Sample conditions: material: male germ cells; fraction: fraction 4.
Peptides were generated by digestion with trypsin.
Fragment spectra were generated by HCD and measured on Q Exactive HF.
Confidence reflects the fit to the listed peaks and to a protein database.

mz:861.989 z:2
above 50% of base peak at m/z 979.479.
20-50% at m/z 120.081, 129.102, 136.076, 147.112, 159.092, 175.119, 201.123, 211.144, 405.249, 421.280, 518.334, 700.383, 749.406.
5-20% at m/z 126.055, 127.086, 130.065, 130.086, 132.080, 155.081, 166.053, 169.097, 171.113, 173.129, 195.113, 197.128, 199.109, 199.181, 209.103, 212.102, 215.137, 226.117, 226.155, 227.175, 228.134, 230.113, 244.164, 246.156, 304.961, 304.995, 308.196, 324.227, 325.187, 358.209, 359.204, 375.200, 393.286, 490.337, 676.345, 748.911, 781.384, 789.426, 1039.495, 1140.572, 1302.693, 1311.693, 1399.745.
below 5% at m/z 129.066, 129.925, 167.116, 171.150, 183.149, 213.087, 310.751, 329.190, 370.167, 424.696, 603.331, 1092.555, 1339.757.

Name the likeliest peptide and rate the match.
ILPPPLIPTPPPDEAR 0.99

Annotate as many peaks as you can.
- 175.119: y1 +R
- 246.156: y2 +A
- 375.200: y3 +E
- 781.384: y7
- 979.479: y9 +PT
- 1092.555: y10 +I
- 603.331: y11++ +L
- 1302.693: y12 +P
- 1399.745: y13 +P
- 700.383: y13++
- 748.911: y14++ +P
- 227.175: b2 +IL
- 324.227: b3 +P
- 421.280: b4 +P
- 518.334: b5 +P
- 199.181: a2
- 393.286: a4
- 490.337: a5
- 308.196: internal LPP
- 405.249: internal LPPP
- 749.406: y14++ isotope

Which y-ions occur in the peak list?
y1, y2, y3, y7, y9, y10, y11, y12, y13 and y14.

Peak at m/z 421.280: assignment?
m/z 421.280 is assigned as b4, that is, the first 4 residues (ILPP), charge 1+.

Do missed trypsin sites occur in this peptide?
None were missed.

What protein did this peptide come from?
Sorting nexin-15 (Snx15, Q91WE1), residues 140 to 155.